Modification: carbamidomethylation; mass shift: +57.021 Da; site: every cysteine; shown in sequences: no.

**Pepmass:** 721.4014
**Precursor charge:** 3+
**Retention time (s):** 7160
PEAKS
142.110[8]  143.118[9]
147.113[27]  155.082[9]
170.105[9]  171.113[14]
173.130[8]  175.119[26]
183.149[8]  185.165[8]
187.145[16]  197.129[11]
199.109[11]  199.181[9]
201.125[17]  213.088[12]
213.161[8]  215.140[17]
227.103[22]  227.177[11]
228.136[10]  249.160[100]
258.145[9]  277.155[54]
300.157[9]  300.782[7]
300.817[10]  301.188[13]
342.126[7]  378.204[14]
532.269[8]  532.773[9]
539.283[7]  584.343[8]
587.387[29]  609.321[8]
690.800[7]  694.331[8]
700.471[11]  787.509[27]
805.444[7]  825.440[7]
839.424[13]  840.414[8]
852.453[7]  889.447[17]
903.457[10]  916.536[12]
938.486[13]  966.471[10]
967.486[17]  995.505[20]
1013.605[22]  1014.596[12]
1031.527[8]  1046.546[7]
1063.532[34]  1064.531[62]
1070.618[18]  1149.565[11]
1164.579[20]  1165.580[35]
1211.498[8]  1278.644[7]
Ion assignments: 175.119 [y1], 587.387 [y5], 700.471 [y6], 787.509 [y7], 916.536 [y8], 1013.605 [y9], 1070.618 [y10], 584.343 [y11^2], 215.140 [b2], 839.424 [b8], 938.486 [b9], 995.505 [b10], 197.129 [b2-18], 187.145 [a2]
First choice: ITVTAHTDVGPGPESLSVLIR
Estimated confidence: firm
Modified residues: none
Formula: C95H160N26O31
Theoretical neutral mass: 2161.1743 Da
Mass error: +3.7 ppm
Matched intensity: 24%
Backbone bonds with an ion: 11 of 20
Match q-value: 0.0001
From protein: protein-tyrosine-phosphatase (Ptprd, A0ABK0LD14)
Location: 688-708
Taxon: Rattus norvegicus

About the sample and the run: In terms of species, the sample is from Rattus norvegicus. Protease: trypsin. Note that the data were acquired on Q Exactive with HCD fragmentation.